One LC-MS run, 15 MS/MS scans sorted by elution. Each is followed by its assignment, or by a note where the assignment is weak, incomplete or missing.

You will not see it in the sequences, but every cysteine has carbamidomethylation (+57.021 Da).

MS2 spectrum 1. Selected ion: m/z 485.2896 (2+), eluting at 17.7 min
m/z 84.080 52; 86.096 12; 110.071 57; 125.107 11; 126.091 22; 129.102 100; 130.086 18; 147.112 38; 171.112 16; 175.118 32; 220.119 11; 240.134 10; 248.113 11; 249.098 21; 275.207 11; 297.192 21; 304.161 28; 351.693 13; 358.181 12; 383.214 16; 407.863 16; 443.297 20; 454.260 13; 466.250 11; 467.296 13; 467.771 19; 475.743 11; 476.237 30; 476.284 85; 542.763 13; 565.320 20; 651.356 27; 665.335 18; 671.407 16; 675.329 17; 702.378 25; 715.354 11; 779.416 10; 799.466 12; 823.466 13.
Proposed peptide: [Acetyl]-KQDLPAKK
Confidence: 0.85
Next best: K[Acetyl]QDLPAKK (confidence 0.05)
The site of the modification is ambiguous.
Calculated monoisotopic mass: 968.5655 Da | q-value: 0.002
Peak assignments for the leading candidate:
  129.102 y1-H2O
  476.284 prec-H2O 2+
  84.080 imm K-NH3
  147.112 y1
  304.161 b5-NH3 2+
  297.192 int PAK
  443.297 y4
  130.086 y1-NH3
  671.407 y6
  171.112 b1
  823.466 b7
  86.096 imm L/I
  799.466 y7
  275.207 y2

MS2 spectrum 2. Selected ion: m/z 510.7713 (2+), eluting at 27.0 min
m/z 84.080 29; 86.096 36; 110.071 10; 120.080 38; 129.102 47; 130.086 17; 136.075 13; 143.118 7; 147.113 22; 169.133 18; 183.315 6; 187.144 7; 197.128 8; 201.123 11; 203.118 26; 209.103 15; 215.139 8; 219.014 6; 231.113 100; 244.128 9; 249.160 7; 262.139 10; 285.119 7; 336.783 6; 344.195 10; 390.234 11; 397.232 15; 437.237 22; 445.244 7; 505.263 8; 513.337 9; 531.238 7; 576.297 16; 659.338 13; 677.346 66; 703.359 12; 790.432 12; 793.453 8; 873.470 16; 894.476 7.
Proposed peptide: none found

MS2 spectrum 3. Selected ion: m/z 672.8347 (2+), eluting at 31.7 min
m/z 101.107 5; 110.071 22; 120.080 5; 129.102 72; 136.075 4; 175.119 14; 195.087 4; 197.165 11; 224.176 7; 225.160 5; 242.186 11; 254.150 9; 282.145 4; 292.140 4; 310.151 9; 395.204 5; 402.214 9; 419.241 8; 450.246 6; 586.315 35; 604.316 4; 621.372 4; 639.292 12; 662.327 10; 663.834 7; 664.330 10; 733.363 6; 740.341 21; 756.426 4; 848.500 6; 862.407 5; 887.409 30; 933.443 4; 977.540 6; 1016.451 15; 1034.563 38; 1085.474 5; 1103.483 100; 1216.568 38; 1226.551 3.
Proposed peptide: KLSEFTGM[Dioxidation]PFR
Confidence: 0.90
Calculated monoisotopic mass: 1343.6544 Da | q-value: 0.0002
Peak assignments:
  1103.483 y9
  1216.568 y10
  887.409 y7
  740.341 y6
  1016.451 y8
  175.119 y1
  639.292 y5
  242.186 b2
  402.214 y3-NH3
  419.241 y3
  663.834 prec-H2O 2+
  224.176 b2-H2O
  120.080 imm F
  1085.474 y9-H2O
  225.160 b2-NH3
  101.107 a1

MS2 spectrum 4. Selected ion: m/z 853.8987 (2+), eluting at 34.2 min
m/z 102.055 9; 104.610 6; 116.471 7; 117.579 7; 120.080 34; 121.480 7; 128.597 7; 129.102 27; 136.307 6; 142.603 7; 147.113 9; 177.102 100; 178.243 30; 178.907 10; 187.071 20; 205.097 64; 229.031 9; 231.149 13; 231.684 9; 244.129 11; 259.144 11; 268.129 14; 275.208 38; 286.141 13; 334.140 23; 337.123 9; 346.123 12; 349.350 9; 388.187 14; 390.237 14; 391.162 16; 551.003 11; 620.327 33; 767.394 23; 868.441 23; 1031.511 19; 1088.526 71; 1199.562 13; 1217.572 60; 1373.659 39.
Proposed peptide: GFEGVEGYTFTEDKK
Confidence: 0.99
Calculated monoisotopic mass: 1705.7835 Da | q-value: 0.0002
Peak assignments:
  177.102 a2
  1088.526 y9
  205.097 b2
  1217.572 y10
  1373.659 y12
  275.208 y2
  120.080 imm F
  620.327 y5
  129.102 y1-H2O
  334.140 b3
  767.394 y6
  868.441 y7
  187.071 int EG
  1031.511 y8
  391.162 b4
  268.129 int EGV-H2O
  390.237 y3
  1199.562 y10-H2O
  286.141 int EGV
  346.123 int TED
  244.129 int DK
  102.055 imm E
  147.113 y1

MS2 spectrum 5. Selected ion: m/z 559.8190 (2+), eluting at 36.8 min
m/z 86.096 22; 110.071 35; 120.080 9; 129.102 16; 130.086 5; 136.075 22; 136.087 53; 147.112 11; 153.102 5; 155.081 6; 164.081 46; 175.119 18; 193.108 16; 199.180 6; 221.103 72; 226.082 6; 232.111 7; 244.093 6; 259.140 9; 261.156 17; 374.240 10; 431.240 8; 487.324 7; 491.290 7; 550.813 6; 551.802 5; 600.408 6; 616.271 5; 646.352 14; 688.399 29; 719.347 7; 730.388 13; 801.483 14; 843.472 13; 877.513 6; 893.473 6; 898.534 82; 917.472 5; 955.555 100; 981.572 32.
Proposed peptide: [Delta:H(2)C(2)]-HGPIEGLITR
Confidence: 0.85
Next best: something else (confidence 0.15)
Calculated monoisotopic mass: 1117.6244 Da | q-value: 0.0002
Peak assignments:
  955.555 y9
  898.534 y8
  221.103 b2
  136.087 a1
  164.081 b1
  110.071 imm H
  688.399 y6
  86.096 imm L/I
  175.119 y1
  193.108 a2
  801.483 y7
  843.472 b8
  730.388 b7
  259.140 y2-NH3
  431.240 b4
  550.813 prec-H2O 2+
  155.081 int GP

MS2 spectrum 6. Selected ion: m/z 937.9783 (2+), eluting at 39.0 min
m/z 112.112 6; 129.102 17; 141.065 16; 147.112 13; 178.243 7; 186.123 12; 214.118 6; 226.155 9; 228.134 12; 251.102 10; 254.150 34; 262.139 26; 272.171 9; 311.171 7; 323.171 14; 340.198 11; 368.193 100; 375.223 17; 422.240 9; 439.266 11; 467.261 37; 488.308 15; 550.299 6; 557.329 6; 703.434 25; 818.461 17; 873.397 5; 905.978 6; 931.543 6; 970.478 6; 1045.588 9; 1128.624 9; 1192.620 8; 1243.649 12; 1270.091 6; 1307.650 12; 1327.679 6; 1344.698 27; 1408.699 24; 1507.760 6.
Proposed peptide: [Delta:H(2)C(2)]-GGLNVTDM[Oxidation]NLDSKLLDK
Confidence: 0.90
Calculated monoisotopic mass: 1873.9455 Da | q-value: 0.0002
Peak assignments:
  368.193 b4
  467.261 b5
  254.150 b3
  1344.698 y12-CH4SO
  262.139 y2
  703.434 y6
  1408.699 y12
  129.102 y1-H2O
  375.223 y3
  818.461 y7
  141.065 b2
  488.308 y4
  147.112 y1
  1243.649 y11-CH4SO
  228.134 int LN
  186.123 int NV-CO
  1307.650 y11
  340.198 a4
  439.266 a5
  1045.588 y9
  226.155 a3
  1128.624 y10-CH4SO
  1192.620 y10
  214.118 int NV
  905.978 prec-CH4SO 2+
  931.543 y8
  1507.760 y13
  550.299 b6-H2O

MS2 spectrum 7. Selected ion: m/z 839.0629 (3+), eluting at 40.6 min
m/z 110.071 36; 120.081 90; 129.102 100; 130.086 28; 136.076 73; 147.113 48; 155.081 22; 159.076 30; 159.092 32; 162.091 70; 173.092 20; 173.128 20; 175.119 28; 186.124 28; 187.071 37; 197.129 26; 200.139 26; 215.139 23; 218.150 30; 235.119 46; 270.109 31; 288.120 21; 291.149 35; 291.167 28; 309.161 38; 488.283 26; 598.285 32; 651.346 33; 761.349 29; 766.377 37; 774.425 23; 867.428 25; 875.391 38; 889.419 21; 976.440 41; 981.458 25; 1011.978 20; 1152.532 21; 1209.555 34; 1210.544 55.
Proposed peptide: GETANGKIGPYDVSFTNYGSYSGK with an M+3 precursor
Confidence: 0.90
Calculated monoisotopic mass: 2511.1554 Da | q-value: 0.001
Peak assignments:
  129.102 y1-H2O
  120.081 imm F
  136.076 imm Y
  1210.544 y11
  147.113 y1
  976.440 y9
  875.391 y8
  187.071 b2
  598.285 y6
  270.109 b3-H2O
  159.076 a2
  761.349 y7
  130.086 y1-NH3
  186.124 y2-H2O
  291.167 y3
  155.081 int GP
  288.120 b3
  173.092 int TA
  1011.978 y19-NH3 2+

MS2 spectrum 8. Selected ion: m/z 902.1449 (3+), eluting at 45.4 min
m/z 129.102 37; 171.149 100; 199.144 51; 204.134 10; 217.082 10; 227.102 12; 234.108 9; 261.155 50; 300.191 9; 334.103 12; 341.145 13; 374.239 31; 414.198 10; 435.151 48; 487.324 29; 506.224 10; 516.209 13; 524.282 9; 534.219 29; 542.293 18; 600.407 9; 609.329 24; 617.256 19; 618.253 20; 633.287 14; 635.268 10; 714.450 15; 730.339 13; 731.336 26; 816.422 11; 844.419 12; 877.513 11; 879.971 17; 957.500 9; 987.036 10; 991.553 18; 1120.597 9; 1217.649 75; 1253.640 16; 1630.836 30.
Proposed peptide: VVTDW[Dioxidation]VTIKPNTTPENYNILIGGK
Confidence: 0.85
Next best: something else (confidence 0.15)
Calculated monoisotopic mass: 2703.4119 Da | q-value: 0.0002
Peak assignments:
  171.149 a2
  1217.649 y11
  199.144 b2
  261.155 y3
  435.151 int TDW[Dioxidation]
  129.102 y1-H2O
  374.239 y4
  1630.836 y15
  534.219 int VTDW[Dioxidation]
  487.324 y5
  731.336 int PENYNI
  609.329 y11 2+
  618.253 int PENYN
  991.553 y9
  879.971 y16 2+
  1253.640 y22 2+
  714.450 y7
  633.287 b5
  341.145 int PEN
  334.103 int DW[Dioxidation]
  227.102 int PE
  877.513 y8
  204.134 y2
  217.082 int TD
  987.036 y18 2+
  414.198 int PNTT
  1120.597 y10
  600.407 y6
  300.191 b3

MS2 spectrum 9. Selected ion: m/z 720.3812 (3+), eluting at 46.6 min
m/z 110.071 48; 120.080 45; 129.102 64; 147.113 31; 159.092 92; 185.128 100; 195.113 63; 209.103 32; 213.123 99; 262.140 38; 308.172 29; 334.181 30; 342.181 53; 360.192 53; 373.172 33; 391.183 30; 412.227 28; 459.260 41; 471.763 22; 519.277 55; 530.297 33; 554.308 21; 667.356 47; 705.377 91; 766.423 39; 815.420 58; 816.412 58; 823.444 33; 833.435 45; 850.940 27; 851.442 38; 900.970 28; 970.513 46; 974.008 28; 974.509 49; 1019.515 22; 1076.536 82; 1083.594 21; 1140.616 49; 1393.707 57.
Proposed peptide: [Delta:H(2)C(2)]-VSFVAHVGFLGWQSVKEDK
Confidence: 0.85
Next best: something else (confidence 0.15)
Calculated monoisotopic mass: 2158.1211 Da | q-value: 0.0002
Peak assignments:
  185.128 a2
  213.123 b2
  159.092 imm W
  705.377 y6
  1076.536 y9
  129.102 y1-H2O
  195.113 b2-H2O
  816.412 y7-NH3
  815.420 y14 2+
  1393.707 y12
  519.277 y4
  360.192 b3
  342.181 b3-H2O
  974.509 y17 2+ iso1
  1140.616 b11
  110.071 imm H
  667.356 b6
  970.513 b9
  120.080 imm F
  833.435 y7
  459.260 b4
  766.423 b7
  262.140 y2
  851.442 y15 2+ iso1
  823.444 b8
  373.172 y3-H2O
  530.297 b5
  209.103 int AH
  147.113 y1
  334.181 b6 2+
  391.183 y3
  308.172 int VAH
  974.008 y17 2+
  412.227 b8 2+
  850.940 y15 2+
  1019.515 y8
  1083.594 b10

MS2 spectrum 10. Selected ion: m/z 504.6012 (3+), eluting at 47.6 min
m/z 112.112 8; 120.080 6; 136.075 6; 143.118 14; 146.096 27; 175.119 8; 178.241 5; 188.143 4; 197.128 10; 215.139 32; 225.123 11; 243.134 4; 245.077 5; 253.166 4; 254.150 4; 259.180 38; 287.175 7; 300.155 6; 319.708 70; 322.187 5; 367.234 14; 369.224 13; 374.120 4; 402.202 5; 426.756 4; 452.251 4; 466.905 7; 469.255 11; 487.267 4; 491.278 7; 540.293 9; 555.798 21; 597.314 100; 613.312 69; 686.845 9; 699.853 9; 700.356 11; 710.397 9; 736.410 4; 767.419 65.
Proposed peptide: [Delta:H(2)C(2)]-IFDEEVDLRPPR
Confidence: 0.80
Next best: something else (confidence 0.20)
Peak assignments:
  319.708 y5 2+
  613.312 y10 2+
  259.180 a2
  555.798 y9 2+
  369.224 y3
  686.845 y11 2+
  175.119 y1
  112.112 a1
  491.278 y8 2+
  287.175 b2
  120.080 imm F
  402.202 b3
  245.077 int DE
  736.410 y6-NH3
  374.120 int DEE
  426.756 y7 2+

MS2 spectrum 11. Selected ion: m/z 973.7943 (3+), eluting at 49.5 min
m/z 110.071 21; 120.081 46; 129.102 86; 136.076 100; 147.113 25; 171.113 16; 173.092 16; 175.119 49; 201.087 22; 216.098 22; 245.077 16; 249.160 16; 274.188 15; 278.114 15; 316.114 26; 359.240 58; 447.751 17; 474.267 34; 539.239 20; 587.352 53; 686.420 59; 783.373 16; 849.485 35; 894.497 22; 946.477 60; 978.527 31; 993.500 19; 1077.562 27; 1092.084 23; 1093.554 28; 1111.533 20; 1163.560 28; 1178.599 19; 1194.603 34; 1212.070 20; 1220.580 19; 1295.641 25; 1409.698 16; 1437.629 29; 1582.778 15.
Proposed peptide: AKGYDTFYGYGISTN[Deamidated]TTDEFVIDLAR with an M+1 precursor
Confidence: 0.90
Calculated monoisotopic mass: 2917.3658 Da
Peak assignments:
  136.076 imm Y
  686.420 y6
  359.240 y3
  587.352 y5
  175.119 y1
  120.081 b3-H2O 2+
  474.267 y4
  1077.562 y9
  1178.599 y10
  783.373 b7
  278.114 int GYG
  1582.778 y14

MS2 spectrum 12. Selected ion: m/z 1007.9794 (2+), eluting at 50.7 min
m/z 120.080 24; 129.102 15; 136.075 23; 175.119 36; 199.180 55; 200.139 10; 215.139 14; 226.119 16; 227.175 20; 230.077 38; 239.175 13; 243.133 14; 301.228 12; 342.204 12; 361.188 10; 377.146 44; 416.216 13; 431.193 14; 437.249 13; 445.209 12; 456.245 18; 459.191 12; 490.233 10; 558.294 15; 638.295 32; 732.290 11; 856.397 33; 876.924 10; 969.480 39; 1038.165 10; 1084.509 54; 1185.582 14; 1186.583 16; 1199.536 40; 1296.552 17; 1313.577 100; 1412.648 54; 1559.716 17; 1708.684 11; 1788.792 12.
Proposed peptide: LIDNFVNDDLSNW[Dioxidation]YVR
Confidence: 0.90
Calculated monoisotopic mass: 2013.9432 Da | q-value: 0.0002
Peak assignments:
  1313.577 y10
  199.180 a2
  1084.509 y8
  1412.648 y11
  377.146 int DNF
  1199.536 y9
  969.480 y7
  230.077 int DN
  175.119 y1
  856.397 y6
  638.295 y4-NH3
  120.080 imm F
  136.075 imm Y
  227.175 b2
  456.245 b4
  1559.716 y12
  1296.552 y10-NH3
  437.249 y3
  342.204 b3
  1788.792 y14
  361.188 int NFV
  490.233 int IDNF

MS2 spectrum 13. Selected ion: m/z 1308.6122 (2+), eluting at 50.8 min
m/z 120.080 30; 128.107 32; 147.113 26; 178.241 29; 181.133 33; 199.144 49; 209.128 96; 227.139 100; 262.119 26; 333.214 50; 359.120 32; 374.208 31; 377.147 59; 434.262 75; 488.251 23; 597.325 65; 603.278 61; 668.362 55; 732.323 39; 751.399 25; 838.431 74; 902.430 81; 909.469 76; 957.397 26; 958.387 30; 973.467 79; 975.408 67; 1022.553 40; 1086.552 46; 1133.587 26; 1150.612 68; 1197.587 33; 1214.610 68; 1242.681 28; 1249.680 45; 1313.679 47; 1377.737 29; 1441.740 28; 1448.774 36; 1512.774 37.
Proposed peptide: [Acetyl]-LAFNDENEEAQVQLASM[Oxidation]AYTSVK
Confidence: 0.90
Calculated monoisotopic mass: 2615.2061 Da | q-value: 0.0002
Peak assignments:
  227.139 b2
  209.128 b2-H2O
  902.430 y8
  973.467 y9
  909.469 y9-CH4SO
  434.262 y4
  838.431 y8-CH4SO
  1214.610 y11
  1150.612 y11-CH4SO
  975.408 b8
  597.325 y5
  603.278 b5
  377.147 int FND
  668.362 y6
  333.214 y3
  199.144 a2
  1313.679 y12
  1086.552 y10
  1249.680 y12-CH4SO
  1022.553 y10-CH4SO
  732.323 b6
  1512.774 y14
  1448.774 y14-CH4SO
  1197.587 y11-NH3
  128.107 a1
  359.120 int NDE
  374.208 b3
  120.080 imm F
  958.387 b8-NH3
  1377.737 y13-CH4SO
  1441.740 y13
  262.119 int FN
  957.397 b8-H2O
  147.113 y1
  751.399 y7-CH4SO
  488.251 b4

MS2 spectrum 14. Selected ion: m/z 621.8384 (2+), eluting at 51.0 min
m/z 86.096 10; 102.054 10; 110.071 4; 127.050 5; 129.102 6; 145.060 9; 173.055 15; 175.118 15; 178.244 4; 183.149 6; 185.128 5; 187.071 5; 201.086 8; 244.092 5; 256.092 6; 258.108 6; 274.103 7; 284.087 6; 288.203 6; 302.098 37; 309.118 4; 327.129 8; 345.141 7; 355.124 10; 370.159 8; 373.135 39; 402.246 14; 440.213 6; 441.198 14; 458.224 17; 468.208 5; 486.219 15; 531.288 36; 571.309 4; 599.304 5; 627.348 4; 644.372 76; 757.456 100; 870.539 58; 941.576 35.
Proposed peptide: N[Deamidated]GEALLLENLR
Confidence: 0.99
Calculated monoisotopic mass: 1241.6616 Da | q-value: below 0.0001
Peak assignments:
  757.456 y6
  644.372 y5
  870.539 y7
  373.135 b4
  302.098 b3
  531.288 y4
  941.576 y8
  458.224 a5
  486.219 b5
  175.118 y1
  173.055 b2
  402.246 y3
  355.124 b4-H2O
  86.096 imm L/I
  102.054 imm E
  145.060 a2
  201.086 int EA
  345.141 a4
  274.103 a3
  288.203 y2
  284.087 b3-H2O
  258.108 int GEA
  468.208 b5-H2O
  185.128 int AL
  244.092 int EN
  187.071 int GE
  599.304 b6
  571.309 a6
  627.348 y5-NH3

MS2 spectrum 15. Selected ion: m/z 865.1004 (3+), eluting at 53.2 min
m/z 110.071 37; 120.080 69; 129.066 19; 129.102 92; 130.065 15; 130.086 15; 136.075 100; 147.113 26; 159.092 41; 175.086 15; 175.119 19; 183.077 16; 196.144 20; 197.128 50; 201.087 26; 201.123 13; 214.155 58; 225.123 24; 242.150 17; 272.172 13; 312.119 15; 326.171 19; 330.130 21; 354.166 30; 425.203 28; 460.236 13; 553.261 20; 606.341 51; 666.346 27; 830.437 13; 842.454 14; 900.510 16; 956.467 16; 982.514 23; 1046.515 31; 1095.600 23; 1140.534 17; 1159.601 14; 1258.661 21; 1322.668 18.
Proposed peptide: QIEAELWSSNLYLGM[Oxidation]AFW[Oxidation]FKK
Confidence: 0.20
Next best: QIEAEIWSSNLYLGM[Oxidation]AFW[Oxidation]FKK (confidence 0.20); something else (confidence 0.60)
I/L variants: identical fragment masses.
Peak assignments for the leading candidate:
  136.075 imm Y
  129.102 y1-H2O
  120.080 imm F
  214.155 a2
  606.341 y4-H2O
  159.092 imm W
  1046.515 y8
  354.166 b3-NH3
  425.203 b4-NH3
  666.346 b6-H2O
  201.087 int EA
  147.113 y1
  225.123 b2-NH3
  1095.600 y9-CH4SO
  982.514 y8-CH4SO
  1258.661 y10-CH4SO
  330.130 int EAE
  553.261 b5-H2O
  1322.668 y10
  1140.534 b10-H2O
  242.150 b2
  183.077 int EA-H2O
  312.119 int EAE-H2O
  130.086 y1-NH3
  1159.601 y9
  842.454 y6

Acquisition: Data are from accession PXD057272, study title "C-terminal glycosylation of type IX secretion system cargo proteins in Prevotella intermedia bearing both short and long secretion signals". Derived from Prevotella intermedia ATCC 25611 = DSM 20706. Sample conditions: strain: ATCC 25611; medium: brain-heart infusion and tryptic soy broth with hemin, vitamin K and cysteine; time: 24 h growth. Digestion: trypsin. Instrument for these spectra: Orbitrap Fusion Lumos.